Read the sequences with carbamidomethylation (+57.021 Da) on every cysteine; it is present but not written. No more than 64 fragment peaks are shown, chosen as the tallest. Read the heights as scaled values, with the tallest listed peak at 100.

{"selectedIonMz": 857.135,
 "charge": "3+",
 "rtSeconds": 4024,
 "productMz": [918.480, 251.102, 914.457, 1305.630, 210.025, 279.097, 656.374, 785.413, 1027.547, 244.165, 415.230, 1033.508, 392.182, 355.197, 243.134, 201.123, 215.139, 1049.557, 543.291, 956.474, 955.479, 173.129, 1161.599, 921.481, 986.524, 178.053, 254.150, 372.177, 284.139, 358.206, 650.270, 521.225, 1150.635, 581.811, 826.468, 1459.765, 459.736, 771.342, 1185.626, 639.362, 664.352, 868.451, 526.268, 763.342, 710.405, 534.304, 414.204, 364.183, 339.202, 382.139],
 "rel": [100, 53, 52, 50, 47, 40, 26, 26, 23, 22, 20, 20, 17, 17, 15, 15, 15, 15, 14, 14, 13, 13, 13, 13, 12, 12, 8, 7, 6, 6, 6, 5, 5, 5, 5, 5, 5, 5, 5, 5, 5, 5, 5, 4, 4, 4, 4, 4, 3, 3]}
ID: VTATVGAKPWVANLKDPQYVAGQR
Certainty: 90%
Close rivals: nothing close
PTMs: none
Intensity explained: 32%
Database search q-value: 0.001
Protein: Beta-Ala-His dipeptidase (CNDP1, B5X118)
Observed mass: 2568.383 Da
Order not fixed by the main ion series: V1-T2, A3-V5, G6-K8, P9-V11, A12-L14, P17-R24
Fragment assignments:
ion	m/z
a2	173.129
b2	201.123
a3	244.165
b3-H2O	254.150
b4-H2O	355.197
y4-NH3	414.204
y8(2+)	459.736
b13-H2O(2+)	639.362
b16(2+)	826.468
y8	918.480
y16(2+)	921.481
y9	1033.508
y19(2+)	1049.557
y10	1161.599
y13	1459.765

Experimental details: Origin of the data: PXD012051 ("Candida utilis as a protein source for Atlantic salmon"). Biological source: Salmo salar. Recorded for this sample: material: blood plasma. The protease here was trypsin. Run on Q Exactive.